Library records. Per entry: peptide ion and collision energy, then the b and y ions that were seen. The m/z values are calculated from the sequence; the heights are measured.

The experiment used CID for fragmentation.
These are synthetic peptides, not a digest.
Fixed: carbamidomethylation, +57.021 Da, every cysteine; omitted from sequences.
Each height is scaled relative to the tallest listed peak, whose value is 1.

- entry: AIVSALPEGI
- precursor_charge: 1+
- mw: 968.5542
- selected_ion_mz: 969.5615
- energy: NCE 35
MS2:
pic 555.350 intensité 1.00 <b6>
pic 415.219 intensité 0.86 <y4>
pic 838.467 intensité 0.56 <b9>
pic 528.303 intensité 0.22 <y5>
pic 442.266 intensité 0.20 <b5>
pic 781.445 intensité 0.12 <b8>
pic 686.372 intensité 0.10 <y7>
pic 785.440 intensité 0.10 <y8>
pic 599.340 intensité 0.06 <y6>
pic 652.403 intensité 0.05 <b7>
pic 284.197 intensité 0.01 <b3>
END

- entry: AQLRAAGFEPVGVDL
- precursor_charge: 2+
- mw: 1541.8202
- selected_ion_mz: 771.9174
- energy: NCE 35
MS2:
pic 706.370 intensité 1.00 <b14^2+>
pic 599.340 intensité 0.89 <y6>
pic 648.857 intensité 0.82 <b13^2+>
pic 944.495 intensité 0.75 <b9>
pic 815.452 intensité 0.45 <b8>
pic 728.383 intensité 0.40 <y7>
pic 1140.616 intensité 0.33 <b11>
pic 611.362 intensité 0.23 <b6>
pic 932.472 intensité 0.12 <y9>
pic 570.812 intensité 0.09 <b11^2+>
pic 672.370 intensité 0.08 <y13^2+>
pic 736.399 intensité 0.08 <y14^2+>
pic 469.288 intensité 0.07 <b4>
pic 1197.637 intensité 0.07 <b12>
pic 540.325 intensité 0.06 <b5>
pic 668.384 intensité 0.06 <b7>
pic 1003.509 intensité 0.06 <y10>
pic 403.219 intensité 0.05 <y4>
pic 1296.706 intensité 0.05 <b13>
pic 247.129 intensité 0.04 <y2>
pic 875.451 intensité 0.04 <y8>
pic 1230.648 intensité 0.04 <y12>
pic 521.277 intensité 0.03 <b10^2+>
pic 1074.547 intensité 0.03 <y11>
pic 472.751 intensité 0.02 <b9^2+>
pic 615.828 intensité 0.02 <y12^2+>
pic 1041.548 intensité 0.02 <b10>
pic 1343.732 intensité 0.02 <y13>
pic 346.197 intensité 0.01 <y3>
pic 502.287 intensité 0.01 <y5>
END

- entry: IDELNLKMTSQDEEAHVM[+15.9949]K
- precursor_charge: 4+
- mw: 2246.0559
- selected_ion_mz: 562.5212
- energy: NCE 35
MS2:
pic 711.998 intensité 1.00 <y18^3+>
pic 673.656 intensité 0.67 <y17^3+>
pic 630.641 intensité 0.19 <y16^3+>
pic 229.118 intensité 0.08 <b2>
pic 645.785 intensité 0.05 <y11^2+>
pic 530.276 intensité 0.04 <y4>
pic 711.305 intensité 0.04 <y12^2+>
pic 592.947 intensité 0.03 <y15^3+>
pic 595.261 intensité 0.03 <y10^2+>
pic 700.991 intensité 0.03 <b18^3+>
pic 201.109 intensité 0.02 <y5^3+>
pic 358.161 intensité 0.02 <b3>
pic 430.203 intensité 0.02 <y7^2+>
pic 487.716 intensité 0.02 <y8^2+>
pic 517.238 intensité 0.02 <y13^3+>
pic 694.840 intensité 0.02 <b12^2+>
pic 775.353 intensité 0.02 <y13^2+>
pic 888.916 intensité 0.02 <y15^2+>
pic 945.458 intensité 0.02 <y16^2+>
pic 393.217 intensité 0.01 <y3>
pic 471.245 intensité 0.01 <b4>
pic 551.745 intensité 0.01 <y9^2+>
pic 554.932 intensité 0.01 <y14^3+>
pic 585.288 intensité 0.01 <b5>
pic 698.372 intensité 0.01 <b6>
pic 730.355 intensité 0.01 <y6>
END

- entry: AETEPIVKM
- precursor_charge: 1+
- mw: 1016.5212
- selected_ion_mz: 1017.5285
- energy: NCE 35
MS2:
pic 587.359 intensité 1.00 <y5>
pic 740.383 intensité 0.68 <b7>
pic 817.449 intensité 0.37 <y7>
pic 641.314 intensité 0.27 <b6>
pic 431.177 intensité 0.09 <b4>
pic 868.477 intensité 0.09 <b8>
pic 377.222 intensité 0.08 <y3>
pic 528.230 intensité 0.03 <b5>
pic 716.401 intensité 0.03 <y6>
pic 302.135 intensité 0.02 <b3>
pic 490.306 intensité 0.01 <y4>
END

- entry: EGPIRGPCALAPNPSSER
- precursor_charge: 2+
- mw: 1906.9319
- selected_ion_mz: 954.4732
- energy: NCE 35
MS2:
pic 889.952 intensité 1.00 <y17^2+>
pic 1355.637 intensité 0.20 <y13>
pic 786.374 intensité 0.11 <y7>
pic 1122.572 intensité 0.11 <b11>
pic 1733.828 intensité 0.10 <b17>
pic 857.411 intensité 0.08 <y8>
pic 1333.668 intensité 0.08 <b13>
pic 1298.616 intensité 0.07 <y12>
pic 575.278 intensité 0.05 <y5>
pic 553.309 intensité 0.04 <b5>
pic 1051.535 intensité 0.04 <b10>
pic 861.441 intensité 0.03 <y16^2+>
pic 1041.532 intensité 0.03 <y10>
pic 756.373 intensité 0.02 <y14^2+>
pic 938.451 intensité 0.02 <b9>
pic 970.495 intensité 0.02 <y9>
pic 1604.785 intensité 0.02 <b16>
pic 610.331 intensité 0.01 <b6>
pic 812.915 intensité 0.01 <y15^2+>
pic 1517.753 intensité 0.01 <b15>
END

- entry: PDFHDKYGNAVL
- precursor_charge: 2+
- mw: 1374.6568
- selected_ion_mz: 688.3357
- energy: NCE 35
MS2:
pic 622.788 intensité 1.00 <b11^2+>
pic 582.296 intensité 0.36 <y10^2+>
pic 573.254 intensité 0.25 <b10^2+>
pic 612.241 intensité 0.12 <b5>
pic 879.457 intensité 0.11 <y8>
pic 497.214 intensité 0.07 <b4>
pic 740.336 intensité 0.07 <b6>
pic 764.430 intensité 0.06 <y7>
pic 1016.516 intensité 0.06 <y9>
pic 639.809 intensité 0.05 <y11^2+>
pic 903.400 intensité 0.05 <b7>
pic 508.762 intensité 0.04 <y9^2+>
pic 636.335 intensité 0.04 <y6>
pic 537.736 intensité 0.03 <b9^2+>
pic 1074.464 intensité 0.03 <b9>
pic 1145.501 intensité 0.03 <b10>
pic 1163.584 intensité 0.03 <y10>
pic 360.155 intensité 0.02 <b3>
pic 960.421 intensité 0.02 <b8>
pic 213.087 intensité 0.01 <b2>
pic 416.250 intensité 0.01 <y4>
pic 452.203 intensité 0.01 <b7^2+>
END

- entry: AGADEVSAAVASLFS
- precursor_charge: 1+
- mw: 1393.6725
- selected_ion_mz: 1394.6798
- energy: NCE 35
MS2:
pic 1289.637 intensité 1.00 <b14>
pic 942.453 intensité 0.49 <b11>
pic 1142.569 intensité 0.38 <b13>
pic 871.416 intensité 0.35 <b10>
pic 1029.485 intensité 0.17 <b12>
pic 772.347 intensité 0.15 <b9>
pic 701.310 intensité 0.07 <b8>
pic 852.446 intensité 0.03 <y9>
pic 1080.557 intensité 0.03 <y11>
pic 543.241 intensité 0.02 <b6>
pic 630.273 intensité 0.02 <b7>
pic 694.377 intensité 0.02 <y7>
pic 765.414 intensité 0.02 <y8>
pic 444.173 intensité 0.01 <b5>
END

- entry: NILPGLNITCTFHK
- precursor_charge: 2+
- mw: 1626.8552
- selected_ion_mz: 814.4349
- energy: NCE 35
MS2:
pic 644.329 intensité 1.00 <y11^2+>
pic 1287.651 intensité 0.61 <y11>
pic 700.871 intensité 0.55 <y12^2+>
pic 341.218 intensité 0.10 <b3>
pic 692.318 intensité 0.06 <y5>
pic 793.366 intensité 0.06 <y6>
pic 1020.493 intensité 0.06 <y8>
pic 1400.735 intensité 0.03 <y12>
pic 608.377 intensité 0.02 <b6>
pic 757.413 intensité 0.02 <y13^2+>
pic 906.450 intensité 0.02 <y7>
pic 1190.599 intensité 0.02 <y10>
pic 495.293 intensité 0.01 <b5>
pic 741.382 intensité 0.01 <b13^2+>
pic 835.504 intensité 0.01 <b8>
pic 1133.577 intensité 0.01 <y9>
END

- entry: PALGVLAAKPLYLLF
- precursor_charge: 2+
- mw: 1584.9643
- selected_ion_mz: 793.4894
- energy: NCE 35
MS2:
pic 710.950 intensité 1.00 <b14^2+>
pic 693.429 intensité 0.75 <b8>
pic 654.408 intensité 0.59 <b13^2+>
pic 765.455 intensité 0.39 <y6>
pic 551.355 intensité 0.32 <b6>
pic 622.392 intensité 0.32 <b7>
pic 438.271 intensité 0.23 <b5>
pic 1307.809 intensité 0.23 <b13>
pic 1035.624 intensité 0.22 <y9>
pic 964.587 intensité 0.21 <y8>
pic 821.524 intensité 0.20 <b9>
pic 1148.708 intensité 0.20 <y10>
pic 893.549 intensité 0.18 <y7>
pic 1194.724 intensité 0.16 <b12>
pic 1031.661 intensité 0.09 <b11>
pic 279.170 intensité 0.07 <y2>
pic 339.203 intensité 0.04 <b4>
pic 392.254 intensité 0.04 <y3>
pic 555.318 intensité 0.04 <y4>
pic 282.181 intensité 0.03 <b3>
pic 597.866 intensité 0.03 <b12^2+>
pic 1304.798 intensité 0.03 <y12>
pic 411.266 intensité 0.02 <b9^2+>
pic 482.797 intensité 0.02 <y8^2+>
pic 518.315 intensité 0.02 <y9^2+>
pic 652.902 intensité 0.02 <y12^2+>
pic 709.445 intensité 0.02 <y13^2+>
pic 1247.776 intensité 0.02 <y11>
pic 447.278 intensité 0.01 <y7^2+>
pic 459.792 intensité 0.01 <b10^2+>
pic 574.858 intensité 0.01 <y10^2+>
pic 624.392 intensité 0.01 <y11^2+>
pic 1417.882 intensité 0.01 <y13>
END

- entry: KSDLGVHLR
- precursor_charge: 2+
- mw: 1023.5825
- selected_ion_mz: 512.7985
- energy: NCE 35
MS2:
pic 896.495 intensité 1.00 <y8>
pic 694.436 intensité 0.77 <y6>
pic 581.352 intensité 0.73 <y5>
pic 809.463 intensité 0.45 <y7>
pic 448.751 intensité 0.41 <y8^2+>
pic 425.262 intensité 0.36 <y3>
pic 331.161 intensité 0.23 <b3>
pic 347.722 intensité 0.23 <y6^2+>
pic 288.203 intensité 0.18 <y2>
pic 524.330 intensité 0.18 <y4>
pic 600.335 intensité 0.18 <b6>
pic 850.478 intensité 0.18 <b8>
pic 444.245 intensité 0.14 <b4>
pic 501.267 intensité 0.14 <b5>
pic 175.119 intensité 0.09 <y1>
pic 216.134 intensité 0.09 <b2>
pic 405.235 intensité 0.09 <y7^2+>
pic 737.394 intensité 0.09 <b7>
pic 291.180 intensité 0.05 <y5^2+>
END

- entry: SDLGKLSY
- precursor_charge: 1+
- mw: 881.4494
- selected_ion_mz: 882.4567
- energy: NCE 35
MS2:
pic 614.351 intensité 1.00 <b6>
pic 680.398 intensité 0.85 <y6>
pic 701.383 intensité 0.79 <b7>
pic 501.267 intensité 0.30 <b5>
pic 373.172 intensité 0.12 <b4>
pic 567.314 intensité 0.11 <y5>
pic 510.292 intensité 0.08 <y4>
pic 316.150 intensité 0.03 <b3>
END

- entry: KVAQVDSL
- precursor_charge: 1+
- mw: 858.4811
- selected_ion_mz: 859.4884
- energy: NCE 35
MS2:
pic 641.362 intensité 1.00 <b6>
pic 728.394 intensité 0.39 <b7>
pic 526.335 intensité 0.38 <b5>
pic 299.208 intensité 0.15 <b3>
pic 632.325 intensité 0.11 <y6>
pic 561.288 intensité 0.09 <y5>
pic 731.393 intensité 0.08 <y7>
pic 427.266 intensité 0.05 <b4>
pic 433.229 intensité 0.03 <y4>
END